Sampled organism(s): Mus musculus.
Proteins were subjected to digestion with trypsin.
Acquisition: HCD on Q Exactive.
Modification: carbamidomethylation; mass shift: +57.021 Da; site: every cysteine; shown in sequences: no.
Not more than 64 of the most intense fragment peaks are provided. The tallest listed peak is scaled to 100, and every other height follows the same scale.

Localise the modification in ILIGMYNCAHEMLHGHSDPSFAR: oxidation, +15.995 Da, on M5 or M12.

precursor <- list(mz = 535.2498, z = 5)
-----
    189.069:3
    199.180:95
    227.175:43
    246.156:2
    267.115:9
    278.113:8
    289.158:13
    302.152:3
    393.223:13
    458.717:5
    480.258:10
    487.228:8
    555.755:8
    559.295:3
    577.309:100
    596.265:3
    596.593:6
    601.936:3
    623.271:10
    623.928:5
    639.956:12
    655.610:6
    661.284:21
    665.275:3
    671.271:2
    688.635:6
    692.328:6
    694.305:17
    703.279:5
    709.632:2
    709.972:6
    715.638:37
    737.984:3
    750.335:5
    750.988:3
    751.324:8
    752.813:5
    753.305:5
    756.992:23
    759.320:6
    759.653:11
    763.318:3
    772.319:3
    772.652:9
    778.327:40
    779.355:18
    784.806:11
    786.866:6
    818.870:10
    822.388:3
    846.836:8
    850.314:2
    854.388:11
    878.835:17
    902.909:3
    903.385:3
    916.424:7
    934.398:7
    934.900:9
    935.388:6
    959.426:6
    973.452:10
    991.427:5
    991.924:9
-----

y17(3+) at 661.284, y18(3+) at 715.638 and y15(2+) at 854.388 can be explained by M12 but not by M5. The site is M12, that is, ILIGMYNCAHEM[+15.9949]LHGHSDPSFAR.

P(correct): 0.99
Peaks accounted for: 189.069 [GM internal]; 199.180 [a2]; 227.175 [b2]; 246.156 [y2]; 278.113 [YN internal]; 289.158 [y5(2+)]; 302.152 [IGM internal]; 393.223 [y3]; 458.717 [y8(2+)]; 480.258 [y4]; 487.228 [y9(2+)]; 555.755 [y10(2+)]; 559.295 [y5-H2O]; 577.309 [y5]; 623.271 [y16(3+)]; 661.284 [y17(3+)]; 692.328 [y6]; 715.638 [y18(3+)]; 750.335 [y13(2+)]; 759.320 [y19(3+)]; 759.653 [y19(3+) 13C]; 778.327 [y20(3+)]; 779.355 [y7]; 786.866 [y14-CH4SO(2+)]; 818.870 [y14(2+)]; 822.388 [y15-CH4SO(2+)]; 854.388 [y15(2+)]; 916.424 [y8]; 934.398 [y16(2+)]; 934.900 [y16(2+) 13C]; 959.426 [y17-CH4SO(2+)]; 973.452 [y9]; 991.427 [y17(2+)]; 991.924 [y17(2+) 13C]